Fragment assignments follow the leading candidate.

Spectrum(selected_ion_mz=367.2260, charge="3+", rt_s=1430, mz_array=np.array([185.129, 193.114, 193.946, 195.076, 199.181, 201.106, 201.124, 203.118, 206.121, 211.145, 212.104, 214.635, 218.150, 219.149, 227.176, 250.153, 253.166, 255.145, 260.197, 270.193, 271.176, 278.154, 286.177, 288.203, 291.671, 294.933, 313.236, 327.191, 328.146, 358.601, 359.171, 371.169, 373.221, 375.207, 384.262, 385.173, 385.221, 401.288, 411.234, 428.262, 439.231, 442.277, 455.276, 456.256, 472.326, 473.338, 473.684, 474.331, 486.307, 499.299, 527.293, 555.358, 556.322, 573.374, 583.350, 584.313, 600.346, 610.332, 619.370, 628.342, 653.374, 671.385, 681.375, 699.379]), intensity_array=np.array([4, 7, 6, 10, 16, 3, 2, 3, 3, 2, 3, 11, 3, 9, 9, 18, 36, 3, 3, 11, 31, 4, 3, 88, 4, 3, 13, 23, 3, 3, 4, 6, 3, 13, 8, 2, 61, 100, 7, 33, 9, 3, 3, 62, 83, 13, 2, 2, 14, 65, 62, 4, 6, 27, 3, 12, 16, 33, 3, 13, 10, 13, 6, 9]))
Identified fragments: 288.203 is y2 +LR | 401.288 is y3 +L | 472.326 is y4 +A | 270.193 is b2 +RL | 428.262 is b4 +TG | 214.635 is b4²⁺ | 499.299 is b5 +A | 250.153 is b5²⁺ | 628.342 is b6 +E | 699.379 is b7 +A | 271.176 is y2-NH3 | 384.262 is y3-NH3 | 253.166 is b2-NH3 | 411.234 is b4-NH3 | 206.121 is b4-NH3²⁺ | 610.332 is b6-H2O | 681.375 is b7-H2O | 600.346 is a6 | 671.385 is a7 | 185.129 is int(AL) | 199.181 is int(LL-CO) | 227.176 is int(LL)
Interpretation: RLTGAEALLR, probability 99%
Explained intensity: 58%
Backbone bonds with an ion: 6 of 9
Stretches of unproven order: R1-L2, T3-G4, L9-R10

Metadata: The peptides come from proteins digested with trypsin. The fragmentation method was HCD, and the measurements were made on Q Exactive.